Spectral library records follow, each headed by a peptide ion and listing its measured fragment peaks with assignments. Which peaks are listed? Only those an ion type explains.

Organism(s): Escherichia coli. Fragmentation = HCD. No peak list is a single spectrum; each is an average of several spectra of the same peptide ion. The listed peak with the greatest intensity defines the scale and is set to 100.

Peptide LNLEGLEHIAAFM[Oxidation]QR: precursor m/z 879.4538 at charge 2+
<pre>
101.071 / 12 Imm-Q
110.072 / 40 Imm-H
120.081 / 25 Imm-F
171.113 / 14 GL internal
175.119 / 50 y1
200.139 / 19 a2
215.139 / 34 LE-CO internal
228.134 / 100 b2
243.135 / 31 LE internal
303.177 / 9 y2
341.219 / 24 b3
357.178 / 15 NLE internal
386.213 / 13 y3-CH4SO
450.214 / 9 y3
510.256 / 11 b5-NH3
527.282 / 14 b5
533.282 / 13 y4-CH4SO
597.281 / 15 y4
604.321 / 20 y5-CH4SO
612.830 / 10 y11-CH4SO^2+
644.828 / 21 y11^2+
668.324 / 24 y5
675.359 / 45 y6-CH4SO
709.350 / 14 y12^2+
733.887 / 12 y13-CH4SO^2+
739.356 / 61 y6
765.890 / 20 y13^2+
788.443 / 31 y7-CH4SO
822.907 / 20 y14^2+
847.455 / 88 precursor-CH4SO^2+
852.442 / 34 y7
870.448 / 17 precursor-H2O^2+
870.942 / 29 precursor-NH3^2+
906.469 / 30 b8
925.500 / 38 y8-CH4SO
989.498 / 39 y8
1019.549 / 21 b9
1054.543 / 29 y9-CH4SO
1090.581 / 13 b10
1118.545 / 26 y9
1224.646 / 25 y11-CH4SO
1288.649 / 17 y11
</pre>
ID confidence: near certain, 99%

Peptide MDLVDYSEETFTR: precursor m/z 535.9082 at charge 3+
<pre>
120.081 / 60 Imm-F
136.076 / 92 Imm-Y
175.119 / 100 y1
247.074 / 47 b2
276.166 / 41 y2
360.158 / 35 b3
423.236 / 42 y3
524.282 / 70 y4
653.325 / 52 y5
</pre>
ID confidence: near certain, 99%